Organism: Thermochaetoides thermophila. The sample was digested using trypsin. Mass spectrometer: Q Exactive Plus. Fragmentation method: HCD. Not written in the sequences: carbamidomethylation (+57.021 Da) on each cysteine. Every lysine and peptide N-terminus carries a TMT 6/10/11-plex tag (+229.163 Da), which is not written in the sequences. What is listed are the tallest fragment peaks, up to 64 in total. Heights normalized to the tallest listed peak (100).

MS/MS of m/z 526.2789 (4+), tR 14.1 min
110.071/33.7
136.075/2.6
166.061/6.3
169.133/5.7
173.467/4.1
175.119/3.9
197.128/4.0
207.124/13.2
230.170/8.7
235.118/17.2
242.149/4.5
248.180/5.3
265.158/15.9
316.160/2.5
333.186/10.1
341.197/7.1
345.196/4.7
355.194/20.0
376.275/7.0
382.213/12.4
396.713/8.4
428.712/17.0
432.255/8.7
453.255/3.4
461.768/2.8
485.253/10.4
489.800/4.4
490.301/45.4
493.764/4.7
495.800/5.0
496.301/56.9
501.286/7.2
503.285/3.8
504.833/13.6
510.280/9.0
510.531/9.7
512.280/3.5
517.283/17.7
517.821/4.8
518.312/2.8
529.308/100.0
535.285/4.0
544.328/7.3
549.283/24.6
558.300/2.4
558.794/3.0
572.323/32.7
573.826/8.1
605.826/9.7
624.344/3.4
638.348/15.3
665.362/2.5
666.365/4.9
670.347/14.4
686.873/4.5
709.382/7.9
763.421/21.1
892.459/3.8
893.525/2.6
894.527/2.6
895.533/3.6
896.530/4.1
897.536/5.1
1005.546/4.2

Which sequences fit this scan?
DVGAHM[+15.9949]LQLEPHPVTGR, probability 99%

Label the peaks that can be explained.
* 110.071 = immonium H
* 169.133 = internal-PV-28
* 175.119 = y1
* 197.128 = internal-PV
* 207.124 = internal-PH-28
* 230.170 = intact tag
* 235.118 = internal-PH
* 242.149 = internal-LQ
* 265.158 = y5^2+
* 316.160 = y3-17
* 333.186 = y3
* 345.196 = b1
* 355.194 = b5^2+
* 382.213 = y7^2+
* 428.712 = b6^2+
* 432.255 = y4
* 485.253 = b7^2+
* 501.286 = b3
* 510.280 = precursor-64^4+
* 510.531 = precursor-64^4+ isotope
* 512.280 = y5-17
* 529.308 = y5
* 544.328 = a4
* 549.283 = b8^2+
* 558.300 = y10-18^2+
* 558.794 = y10-17^2+
* 572.323 = b4
* 605.826 = b9^2+
* 666.365 = y6
* 670.347 = b10^2+
* 709.382 = b5
* 763.421 = y7
* 892.459 = y8
* 1005.546 = y9

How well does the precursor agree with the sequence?
The error is -3.6 ppm, given a calculated m/z of 526.2808.

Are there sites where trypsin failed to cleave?
There are none.

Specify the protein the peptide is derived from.
2-deoxy-D-gluconate 3-dehydrogenase-like protein (CTHT_0011470, G0S0W4, Chaetomium thermophilum), residues 132 to 148.